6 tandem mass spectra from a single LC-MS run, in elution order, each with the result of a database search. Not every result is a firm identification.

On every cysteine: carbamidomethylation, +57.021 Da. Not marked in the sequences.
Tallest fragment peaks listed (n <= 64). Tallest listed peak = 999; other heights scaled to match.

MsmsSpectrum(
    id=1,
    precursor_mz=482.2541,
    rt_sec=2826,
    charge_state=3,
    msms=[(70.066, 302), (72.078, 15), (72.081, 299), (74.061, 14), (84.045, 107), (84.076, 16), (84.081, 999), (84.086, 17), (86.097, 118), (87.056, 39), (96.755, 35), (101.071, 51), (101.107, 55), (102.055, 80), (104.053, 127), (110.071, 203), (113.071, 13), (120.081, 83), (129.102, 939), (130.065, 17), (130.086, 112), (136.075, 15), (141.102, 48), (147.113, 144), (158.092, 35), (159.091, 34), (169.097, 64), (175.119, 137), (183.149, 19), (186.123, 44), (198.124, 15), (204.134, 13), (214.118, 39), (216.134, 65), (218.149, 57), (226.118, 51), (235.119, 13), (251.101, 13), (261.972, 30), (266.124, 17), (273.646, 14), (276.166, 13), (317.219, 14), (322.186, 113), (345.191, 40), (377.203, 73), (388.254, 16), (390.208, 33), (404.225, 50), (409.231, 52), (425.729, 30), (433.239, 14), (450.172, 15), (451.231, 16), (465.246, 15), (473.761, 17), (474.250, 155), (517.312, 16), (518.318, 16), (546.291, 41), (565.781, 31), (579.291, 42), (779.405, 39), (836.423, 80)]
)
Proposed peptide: VSKPAGFPDHPHR
Est. probability: 35%
Alternatives: -
What each peak is: 70.066 = immonium P | 72.081 = immonium V | 84.081 = immonium K-NH3 | 101.107 = immonium K | 110.071 = immonium H | 120.081 = immonium F | 158.092 = y1-NH3+ | 169.097 = b2-H2O+ | 175.119 = y1+ | 226.118 = int. PAG | 273.646 = y4++ | 409.231 = y3+ | 546.291 = y4+ | 565.781 = y10++
Apparently also in the isolation window: KGSIQEFR, 2+, precursor 482.76. Ions: 186.123 = b2+ | 322.186 = y2+ | 451.231 = y3+ | 579.291 = y4+ | 779.405 = y6+ | 836.423 = y7+

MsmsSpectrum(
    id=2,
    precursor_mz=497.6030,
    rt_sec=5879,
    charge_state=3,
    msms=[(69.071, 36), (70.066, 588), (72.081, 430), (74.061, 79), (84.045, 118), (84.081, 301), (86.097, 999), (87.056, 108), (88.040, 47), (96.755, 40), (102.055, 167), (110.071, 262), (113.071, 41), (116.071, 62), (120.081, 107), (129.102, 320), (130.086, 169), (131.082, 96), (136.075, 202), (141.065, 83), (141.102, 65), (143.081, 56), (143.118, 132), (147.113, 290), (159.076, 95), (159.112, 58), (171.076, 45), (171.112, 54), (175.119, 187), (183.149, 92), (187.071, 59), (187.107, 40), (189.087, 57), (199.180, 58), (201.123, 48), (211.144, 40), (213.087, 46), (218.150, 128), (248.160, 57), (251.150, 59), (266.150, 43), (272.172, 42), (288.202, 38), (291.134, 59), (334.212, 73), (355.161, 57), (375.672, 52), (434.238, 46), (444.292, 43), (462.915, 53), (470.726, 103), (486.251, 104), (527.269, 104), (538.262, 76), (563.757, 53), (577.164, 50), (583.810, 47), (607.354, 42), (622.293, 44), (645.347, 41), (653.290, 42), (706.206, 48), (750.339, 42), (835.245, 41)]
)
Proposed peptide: NPIILHNDNEIAK
Est. probability: 70%
Alternatives: -
What each peak is: 70.066 = immonium P | 74.061 = y1++ | 84.045 = immonium E-H2O | 84.081 = immonium K-NH3 | 86.097 = immonium L/I | 87.056 = a1+ | 88.040 = immonium D | 102.055 = immonium E | 110.071 = immonium H | 129.102 = y1-H2O+ | 130.086 = y1-NH3+ | 147.113 = y1+ | 183.149 = int. PI-CO | 201.123 = y2-NH3+ | 211.144 = int. PI | 218.150 = y2+ | 251.150 = int. LH | 470.726 = y8++ | 527.269 = y9++ | 583.810 = y10++

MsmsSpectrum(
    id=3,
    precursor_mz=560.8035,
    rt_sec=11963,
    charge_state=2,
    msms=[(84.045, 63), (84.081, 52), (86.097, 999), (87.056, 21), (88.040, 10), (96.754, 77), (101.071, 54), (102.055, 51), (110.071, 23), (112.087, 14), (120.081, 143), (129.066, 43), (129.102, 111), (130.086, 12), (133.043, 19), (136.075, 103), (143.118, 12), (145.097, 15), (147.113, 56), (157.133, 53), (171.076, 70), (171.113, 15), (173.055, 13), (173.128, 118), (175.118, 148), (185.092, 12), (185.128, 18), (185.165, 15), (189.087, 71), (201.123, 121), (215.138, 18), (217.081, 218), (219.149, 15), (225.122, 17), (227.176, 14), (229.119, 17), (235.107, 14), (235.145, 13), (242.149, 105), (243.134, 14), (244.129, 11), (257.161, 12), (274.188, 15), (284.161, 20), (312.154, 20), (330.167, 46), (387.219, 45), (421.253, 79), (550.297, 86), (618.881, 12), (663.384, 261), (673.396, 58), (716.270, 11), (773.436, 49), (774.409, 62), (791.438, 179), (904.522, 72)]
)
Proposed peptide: not identified

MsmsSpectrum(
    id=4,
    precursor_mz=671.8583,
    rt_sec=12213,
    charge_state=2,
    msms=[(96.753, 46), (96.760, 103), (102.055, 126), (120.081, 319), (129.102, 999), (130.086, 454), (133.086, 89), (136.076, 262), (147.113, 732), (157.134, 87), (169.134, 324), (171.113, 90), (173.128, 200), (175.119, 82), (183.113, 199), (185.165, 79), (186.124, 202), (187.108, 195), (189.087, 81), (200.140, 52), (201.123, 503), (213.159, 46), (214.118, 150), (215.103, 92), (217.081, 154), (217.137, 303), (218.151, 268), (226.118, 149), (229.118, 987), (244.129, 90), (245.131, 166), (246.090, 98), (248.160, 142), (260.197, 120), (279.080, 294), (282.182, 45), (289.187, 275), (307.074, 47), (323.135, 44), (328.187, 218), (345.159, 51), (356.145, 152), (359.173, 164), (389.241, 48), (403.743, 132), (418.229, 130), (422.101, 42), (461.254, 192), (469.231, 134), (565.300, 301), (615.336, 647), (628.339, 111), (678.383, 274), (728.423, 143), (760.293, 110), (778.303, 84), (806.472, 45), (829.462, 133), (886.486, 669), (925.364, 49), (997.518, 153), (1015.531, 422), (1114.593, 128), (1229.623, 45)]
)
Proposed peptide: unknown

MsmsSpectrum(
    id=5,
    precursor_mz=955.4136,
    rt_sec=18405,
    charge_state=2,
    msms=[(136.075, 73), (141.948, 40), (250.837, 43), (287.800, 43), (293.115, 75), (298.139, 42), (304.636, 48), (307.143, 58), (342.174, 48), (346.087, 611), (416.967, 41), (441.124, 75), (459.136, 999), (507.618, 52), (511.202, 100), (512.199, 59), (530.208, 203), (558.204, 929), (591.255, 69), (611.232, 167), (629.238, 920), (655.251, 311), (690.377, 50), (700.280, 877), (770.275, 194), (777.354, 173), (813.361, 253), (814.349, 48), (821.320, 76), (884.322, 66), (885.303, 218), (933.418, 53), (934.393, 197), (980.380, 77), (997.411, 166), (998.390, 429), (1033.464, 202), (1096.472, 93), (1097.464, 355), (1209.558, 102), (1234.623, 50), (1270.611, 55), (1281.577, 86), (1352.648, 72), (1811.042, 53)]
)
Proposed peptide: none found

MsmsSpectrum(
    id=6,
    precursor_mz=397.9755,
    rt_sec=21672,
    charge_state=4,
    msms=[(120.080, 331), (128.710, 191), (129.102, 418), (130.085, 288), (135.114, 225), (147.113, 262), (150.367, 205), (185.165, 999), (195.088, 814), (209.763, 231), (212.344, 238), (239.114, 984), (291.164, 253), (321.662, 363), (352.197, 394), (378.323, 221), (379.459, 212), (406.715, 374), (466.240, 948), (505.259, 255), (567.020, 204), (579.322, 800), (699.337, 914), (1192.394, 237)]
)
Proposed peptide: unidentified

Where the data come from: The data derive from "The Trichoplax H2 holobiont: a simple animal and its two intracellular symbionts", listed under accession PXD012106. The sample was obtained from Trichoplax sp. H2. Experimental condition: material: whole animals. enzyme=trypsin. Spectra were recorded on Q Exactive using HCD fragmentation.